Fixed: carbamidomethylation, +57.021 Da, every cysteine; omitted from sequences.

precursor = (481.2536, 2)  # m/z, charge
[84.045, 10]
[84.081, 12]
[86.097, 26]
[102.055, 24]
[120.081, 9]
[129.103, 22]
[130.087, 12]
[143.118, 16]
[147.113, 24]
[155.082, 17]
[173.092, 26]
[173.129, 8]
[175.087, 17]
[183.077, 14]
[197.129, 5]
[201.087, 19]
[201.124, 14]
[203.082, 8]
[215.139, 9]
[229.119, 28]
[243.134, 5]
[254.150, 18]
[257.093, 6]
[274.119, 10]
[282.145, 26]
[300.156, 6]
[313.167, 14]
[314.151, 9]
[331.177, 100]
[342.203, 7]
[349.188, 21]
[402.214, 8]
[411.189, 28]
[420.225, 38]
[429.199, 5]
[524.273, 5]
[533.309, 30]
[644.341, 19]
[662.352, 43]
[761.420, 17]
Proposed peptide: EAVEIAW[Oxidation]K
Reliability: 99%
Competing matches: none close
PTMs: oxidation on W7
Chemical formula: C44H68N10O14
Calculated monoisotopic mass: 960.4916 Da
Precursor error: +1.0 ppm
Matched intensity: 83%
Bond coverage: 6 of 7
Fragment ions:
[84.045, 10] (Imm-E-H2O)
[84.081, 12] (Imm-K-NH3)
[86.097, 26] (Imm-L/I)
[102.055, 24] (a1+)
[120.081, 9] (n/a)
[129.103, 22] (y1-H2O+)
[130.087, 12] (y1-NH3+)
[143.118, 16] (n/a)
[147.113, 24] (y1+)
[155.082, 17] (n/a)
[173.092, 26] (a2+)
[173.129, 8] (n/a)
[175.087, 17] (n/a)
[183.077, 14] (b2-H2O+)
[197.129, 5] (n/a)
[201.087, 19] (b2+)
[201.124, 14] (int(VE-CO))
[203.082, 8] (n/a)
[215.139, 9] (int(EI-CO))
[229.119, 28] (int(VE))
[243.134, 5] (int(EI))
[254.150, 18] (n/a)
[257.093, 6] (n/a)
[274.119, 10] (int(AW[Oxidation]))
[282.145, 26] (b3-H2O+)
[300.156, 6] (b3+)
[313.167, 14] (n/a)
[314.151, 9] (n/a)
[331.177, 100] (y2-H2O+)
[342.203, 7] (int(VEI))
[349.188, 21] (y2+)
[402.214, 8] (y3-H2O+)
[411.189, 28] (b4-H2O+)
[420.225, 38] (y3+)
[429.199, 5] (b4+)
[524.273, 5] (b5-H2O+)
[533.309, 30] (y4+)
[644.341, 19] (y5-H2O+)
[662.352, 43] (y5+)
[761.420, 17] (y6+)

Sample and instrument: The sample was sourced from Borreliella burgdorferi. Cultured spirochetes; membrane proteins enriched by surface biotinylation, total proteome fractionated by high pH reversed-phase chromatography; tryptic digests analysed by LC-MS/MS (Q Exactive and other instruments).